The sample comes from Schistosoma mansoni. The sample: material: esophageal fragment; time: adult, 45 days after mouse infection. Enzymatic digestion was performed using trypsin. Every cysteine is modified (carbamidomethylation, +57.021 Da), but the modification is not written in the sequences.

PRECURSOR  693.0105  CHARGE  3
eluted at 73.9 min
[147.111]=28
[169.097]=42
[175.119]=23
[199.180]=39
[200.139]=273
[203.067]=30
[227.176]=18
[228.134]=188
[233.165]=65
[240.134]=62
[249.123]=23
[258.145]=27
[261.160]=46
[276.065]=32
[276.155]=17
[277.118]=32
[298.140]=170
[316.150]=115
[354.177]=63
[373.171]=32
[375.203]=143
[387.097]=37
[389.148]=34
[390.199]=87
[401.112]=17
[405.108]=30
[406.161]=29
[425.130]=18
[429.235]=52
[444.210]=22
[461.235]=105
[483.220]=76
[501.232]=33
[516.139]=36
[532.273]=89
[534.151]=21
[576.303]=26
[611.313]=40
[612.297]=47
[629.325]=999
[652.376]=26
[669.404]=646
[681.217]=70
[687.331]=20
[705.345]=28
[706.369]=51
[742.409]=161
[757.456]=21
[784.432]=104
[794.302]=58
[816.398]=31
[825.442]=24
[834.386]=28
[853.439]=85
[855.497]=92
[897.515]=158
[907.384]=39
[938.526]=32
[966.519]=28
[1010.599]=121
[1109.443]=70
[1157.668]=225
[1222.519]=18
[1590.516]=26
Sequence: DSLLFEECDILIPAANEK, almost certain
Modifications: only the fixed ones
Molecular formula: C91H145N21O32S
Calculated monoisotopic mass: 2076.0085 Da
Precursor mass error: +0.6 ppm
Explained intensity: 54%
Protein match: Glutamate dehydrogenase (G4LYZ1)
Residues: 345-362
Protein's organism: Schistosoma mansoni
Observed mass: 2076.010 Da
Order taken from the database: D1-S2, C8-D9
Ion assignments: y(1) at 147.111 | y(2) at 276.155 | y(3) at 390.199 | y(4) at 461.235 | y(5) at 532.273 | y(6) at 629.325 | y(7) at 742.409 | y(8) at 855.497 | b(2) at 203.067 | b(3) at 316.150 | b(4) at 429.235 | b(5) at 576.303 | b(6) at 705.345 | b(7) at 834.386 | b(9) at 1109.443 | b(10) at 1222.519 | y(2)-H2O at 258.145 | y(3)-NH3 at 373.171 | y(4)-NH3 at 444.210 | y(6)-H2O at 611.313 | y(6)-NH3 at 612.297 | b(3)-H2O at 298.140 | prec-NH3³⁺ at 687.331 | internal-PA at 169.097 | internal-LL-CO at 199.180 | internal-LL at 227.176 | internal-LF-CO at 233.165 | internal-PAA at 240.134 | internal-FE-CO at 249.123 | internal-LF at 261.160 | internal-CD at 276.065 | internal-FE at 277.118 | internal-PAAN at 354.177 | internal-ECD-H2O at 387.097 | internal-CDI at 389.148 | internal-ECD at 405.108 | internal-FEE at 406.161 | internal-PAANE at 483.220 | internal-EECD at 534.151